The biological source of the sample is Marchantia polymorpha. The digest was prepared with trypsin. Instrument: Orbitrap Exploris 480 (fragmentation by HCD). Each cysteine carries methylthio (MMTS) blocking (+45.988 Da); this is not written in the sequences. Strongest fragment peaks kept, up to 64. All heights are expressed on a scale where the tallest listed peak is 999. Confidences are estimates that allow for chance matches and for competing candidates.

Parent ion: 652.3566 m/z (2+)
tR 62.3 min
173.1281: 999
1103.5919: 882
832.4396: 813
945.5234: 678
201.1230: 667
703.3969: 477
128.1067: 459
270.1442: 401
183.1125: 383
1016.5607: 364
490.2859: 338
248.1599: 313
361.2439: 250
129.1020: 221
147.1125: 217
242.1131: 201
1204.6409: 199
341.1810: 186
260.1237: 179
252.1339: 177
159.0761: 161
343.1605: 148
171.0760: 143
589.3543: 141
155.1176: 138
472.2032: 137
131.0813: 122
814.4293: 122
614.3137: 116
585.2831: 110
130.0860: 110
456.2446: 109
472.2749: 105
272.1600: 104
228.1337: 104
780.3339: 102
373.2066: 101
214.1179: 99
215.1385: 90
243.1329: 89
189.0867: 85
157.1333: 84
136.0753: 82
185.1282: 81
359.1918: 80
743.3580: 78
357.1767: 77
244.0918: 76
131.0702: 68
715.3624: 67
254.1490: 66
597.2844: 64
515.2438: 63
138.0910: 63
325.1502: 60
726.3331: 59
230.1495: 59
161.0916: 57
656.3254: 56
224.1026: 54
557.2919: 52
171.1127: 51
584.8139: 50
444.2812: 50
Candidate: VTSALENVEITK
Certainty: 99%
Mass error: -3.4 ppm; Matched intensity: 84%; Bond coverage: 11 of 11; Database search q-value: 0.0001; Protein match: PROP1-like PPR domain-containing protein (AXG93_2891s1210, A0A176WLQ6); Protein positions: 58-69; Organism: Marchantia polymorpha
Ion assignments: 147.1125 = y(1); 248.1599 = y(2); 361.2439 = y(3); 490.2859 = y(4); 589.3543 = y(5); 703.3969 = y(6); 832.4396 = y(7); 945.5234 = y(8); 1016.5607 = y(9); 1103.5919 = y(10); 1204.6409 = y(11); 201.1230 = b(2); 359.1918 = b(4); 472.2749 = b(5); 715.3624 = b(7); 814.4293 = b(8); 129.1020 = y(1)-H2O; 130.0860 = y(1)-NH3; 230.1495 = y(2)-H2O; 183.1125 = b(2)-H2O; 270.1442 = b(3)-H2O; 341.1810 = b(4)-H2O; 173.1281 = a(2); 444.2812 = a(5); 131.0813 = int(SA-CO); 157.1333 = int(AL-CO); 159.0761 = int(SA); 161.0916 = int(TS-CO); 171.0760 = int(TS-H2O); 185.1282 = int(AL); 189.0867 = int(TS); 214.1179 = int(NV); 215.1385 = int(IT); 242.1131 = int(TSA-H2O); 243.1329 = int(LE); 244.0918 = int(EN); 254.1490 = int(SAL-H2O); 260.1237 = int(TSA); 272.1600 = int(SAL); 325.1502 = int(ENV-H2O); 343.1605 = int(ENV); 357.1767 = int(LEN); 373.2066 = int(TSAL); 456.2446 = int(LENV); 472.2032 = int(ENVE)